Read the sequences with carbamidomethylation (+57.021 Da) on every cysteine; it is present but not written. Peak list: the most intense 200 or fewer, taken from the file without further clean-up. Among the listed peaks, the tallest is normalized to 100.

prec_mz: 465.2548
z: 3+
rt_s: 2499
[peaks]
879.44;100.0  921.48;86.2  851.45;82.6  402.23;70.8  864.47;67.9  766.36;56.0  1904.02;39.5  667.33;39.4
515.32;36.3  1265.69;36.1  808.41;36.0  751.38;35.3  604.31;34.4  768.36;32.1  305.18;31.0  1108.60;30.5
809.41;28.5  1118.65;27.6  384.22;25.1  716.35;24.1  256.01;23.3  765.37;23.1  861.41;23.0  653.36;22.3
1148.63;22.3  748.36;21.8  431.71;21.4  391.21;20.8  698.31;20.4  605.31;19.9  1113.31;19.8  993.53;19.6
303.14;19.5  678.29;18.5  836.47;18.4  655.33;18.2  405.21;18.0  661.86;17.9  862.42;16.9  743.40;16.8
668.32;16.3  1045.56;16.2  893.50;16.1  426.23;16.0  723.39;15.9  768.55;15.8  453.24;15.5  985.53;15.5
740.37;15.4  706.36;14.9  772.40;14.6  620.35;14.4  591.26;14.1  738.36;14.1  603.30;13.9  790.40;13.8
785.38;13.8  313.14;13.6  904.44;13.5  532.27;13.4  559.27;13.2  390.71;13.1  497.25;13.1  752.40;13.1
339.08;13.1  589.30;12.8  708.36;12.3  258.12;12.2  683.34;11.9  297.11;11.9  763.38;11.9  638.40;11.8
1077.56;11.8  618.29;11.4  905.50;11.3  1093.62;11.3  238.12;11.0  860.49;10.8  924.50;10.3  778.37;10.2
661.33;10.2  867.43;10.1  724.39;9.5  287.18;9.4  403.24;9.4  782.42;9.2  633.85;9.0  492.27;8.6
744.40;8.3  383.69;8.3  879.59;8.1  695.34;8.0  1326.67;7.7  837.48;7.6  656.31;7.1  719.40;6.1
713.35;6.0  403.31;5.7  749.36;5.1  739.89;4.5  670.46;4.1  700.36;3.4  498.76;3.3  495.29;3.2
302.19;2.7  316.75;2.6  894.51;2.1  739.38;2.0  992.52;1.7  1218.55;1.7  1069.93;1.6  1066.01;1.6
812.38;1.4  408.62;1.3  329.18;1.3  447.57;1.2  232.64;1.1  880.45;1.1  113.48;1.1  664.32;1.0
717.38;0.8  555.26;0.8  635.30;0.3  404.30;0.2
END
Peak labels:
305.18: y3 +TGK
402.23: y4 +P
515.32: y5 +I
905.50: y8 +NYL
1265.69: y11 +FGR
661.86: y12^2 +G
603.30: b6
766.36: b7 +Y
383.69: b7^2
879.44: b8 +L
992.52: b9 +I
384.22: y4-H2O
653.36: y12-NH3^2
258.12: b3-H2O
748.36: b7-H2O
431.71: b8-NH3^2
851.45: a8
403.24: y4+i
749.36: b7-H2O+i
880.45: b8+i
Rank 1: AGFGRNYLIPTGK
Assignment confidence: 99%
Formula: C64H100N18O17
Precursor error: -6.3 ppm
Intensity explained: 28%
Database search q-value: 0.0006
Precursor neutral mass: 1392.743 Da
Order taken from the database: F3-R5, T11-K13

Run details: The peptides result from digestion with trypsin. Which instrument? timsTOF Pro.